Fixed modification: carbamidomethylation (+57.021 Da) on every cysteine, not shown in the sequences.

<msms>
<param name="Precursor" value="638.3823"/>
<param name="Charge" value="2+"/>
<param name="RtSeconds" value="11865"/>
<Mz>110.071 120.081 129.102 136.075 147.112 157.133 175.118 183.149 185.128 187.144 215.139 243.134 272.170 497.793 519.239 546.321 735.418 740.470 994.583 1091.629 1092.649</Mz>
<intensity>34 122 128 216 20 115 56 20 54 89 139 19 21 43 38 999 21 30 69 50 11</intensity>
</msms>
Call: ALPPVQWLVPR, good
Modifications: none
Molecular formula: C62H98N16O13
Cleavages seen: 4 of 10
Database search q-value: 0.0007
Protein match: DUF2069 domain-containing protein (PP_1643, Q88MD0)
Protein positions: 7-17
Peak annotations:
| m/z | ion |
|---|---|
| 546.32 | y9²⁺ |
| 157.13 | a2 |
| 994.58 | y8 |
| 175.12 | y1 |
| 185.13 | b2 |
| 1091.63 | y9 |
| 497.79 | y8²⁺ |
| 272.17 | y2 |

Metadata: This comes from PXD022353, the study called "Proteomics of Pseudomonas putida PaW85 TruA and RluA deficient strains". The sample analysed here came from Pseudomonas putida KT2440. The study asks how loss of the tRNA pseudouridine synthases TruA or RluA changes the proteome of Pseudomonas putida, in relation to an elevated mutation frequency. Wild-type, truA deletion and rluA deletion strains were grown in three independent cultures each to mid-log phase and compared by label-free whole-cell proteomics. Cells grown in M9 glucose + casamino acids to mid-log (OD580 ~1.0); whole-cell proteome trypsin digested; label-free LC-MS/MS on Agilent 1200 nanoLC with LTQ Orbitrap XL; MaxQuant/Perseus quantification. Sample conditions: strain: PaW85 (KT2440 isogenic); material: whole cells; genotype: truA deletion; medium: M9 glucose + casamino acids; time: mid-log phase. Digestion enzyme: trypsin. The instrument used was LTQ Orbitrap XL.